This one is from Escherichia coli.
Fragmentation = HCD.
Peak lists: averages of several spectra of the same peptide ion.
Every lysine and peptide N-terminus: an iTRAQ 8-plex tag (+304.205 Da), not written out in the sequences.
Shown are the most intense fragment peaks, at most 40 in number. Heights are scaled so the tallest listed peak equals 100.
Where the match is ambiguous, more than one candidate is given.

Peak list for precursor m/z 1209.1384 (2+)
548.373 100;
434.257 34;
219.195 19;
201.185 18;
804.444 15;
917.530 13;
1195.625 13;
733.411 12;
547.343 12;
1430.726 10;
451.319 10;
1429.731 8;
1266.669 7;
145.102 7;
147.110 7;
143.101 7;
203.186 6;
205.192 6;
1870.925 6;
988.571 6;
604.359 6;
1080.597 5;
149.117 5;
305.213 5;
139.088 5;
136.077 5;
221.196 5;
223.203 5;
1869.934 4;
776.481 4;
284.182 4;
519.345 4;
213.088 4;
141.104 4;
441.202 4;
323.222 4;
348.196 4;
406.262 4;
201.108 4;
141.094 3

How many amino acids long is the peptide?
Length: 16 residues.

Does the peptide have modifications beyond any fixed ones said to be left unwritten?
Negative.

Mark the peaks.
451.319,y1
548.373,y2
776.481,y4
988.571,y6
1870.925,y14
434.257,b1
547.343,b2
604.359,b3
733.411,b4
804.444,b5
917.530,b6
1080.597,b7
1195.625,b8
1266.669,b9
1429.731,b10
1869.934,b14
406.262,a1
519.345,a2
213.088,internal PD
348.196,internal ALY
441.202,internal PDLD
136.077,immonium Y
305.213,tag ion
1430.726,b10 isotope

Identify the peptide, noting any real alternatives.
- EIGEALYDAYPDLDPK 99%